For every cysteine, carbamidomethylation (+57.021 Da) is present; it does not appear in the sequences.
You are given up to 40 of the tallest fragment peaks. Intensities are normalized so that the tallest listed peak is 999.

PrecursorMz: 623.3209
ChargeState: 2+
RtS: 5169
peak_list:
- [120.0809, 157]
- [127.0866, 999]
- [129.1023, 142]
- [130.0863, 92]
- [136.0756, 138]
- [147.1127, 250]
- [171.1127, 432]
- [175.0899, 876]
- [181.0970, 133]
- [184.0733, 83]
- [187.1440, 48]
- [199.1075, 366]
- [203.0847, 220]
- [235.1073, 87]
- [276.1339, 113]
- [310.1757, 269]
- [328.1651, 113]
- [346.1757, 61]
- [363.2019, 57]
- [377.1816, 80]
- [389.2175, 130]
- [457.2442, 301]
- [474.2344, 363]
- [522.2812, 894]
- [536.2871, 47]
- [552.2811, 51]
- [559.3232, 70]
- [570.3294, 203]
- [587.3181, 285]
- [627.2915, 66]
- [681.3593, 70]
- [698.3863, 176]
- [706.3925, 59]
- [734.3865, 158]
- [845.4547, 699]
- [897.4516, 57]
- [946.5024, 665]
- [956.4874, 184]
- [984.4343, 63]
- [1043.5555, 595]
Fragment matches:
  147.1127 y1
  310.1757 y2
  457.2442 y3
  570.3294 y4
  698.3863 y5
  845.4547 y6
  946.5024 y7
  1043.5555 y8
  522.2812 y8++
  203.0847 b2
  129.1023 y1-H2O
  130.0863 y1-NH3
  681.3593 y5-NH3
  175.0899 a2
  171.1127 int(PT-CO)
  181.0970 int(PT-H2O)
  199.1075 int(PT)
  276.1339 int(FQ)
  328.1651 int(PTF-H2O)
  346.1757 int(PTF)
  377.1816 int(TFQ)
  389.2175 int(FQI)
  474.2344 int(PTFQ)
  536.2871 int(FQIF)
  552.2811 int(QIFY)
  587.3181 int(PTFQI)
  734.3865 int(PTFQIF)
  120.0809 imm. F
  136.0756 imm. Y
Sequence: AMPTFQIFYK 0.99
Modifications: none; Chemical formula: C61H88N12O14S; Calculated monoisotopic mass: 1244.6264 Da; Error: +0.7 ppm; Explained intensity: 82%; Cleavages seen: 8 of 9; Source protein: Thioredoxin (A0A0F7SV42); Protein positions: 71-80; Protein's organism: Phaffia rhodozyma

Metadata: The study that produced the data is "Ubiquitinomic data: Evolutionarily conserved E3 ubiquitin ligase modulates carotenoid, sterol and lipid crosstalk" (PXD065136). Derived from Phaffia rhodozyma. Sample conditions: strain: CBS 6938; material: cells; time: 12 h culture; extract: K-ε-GG ubiquitin remnant peptide enrichment. Digested with trypsin. Instrument: Q Exactive HF-X (fragmentation by HCD).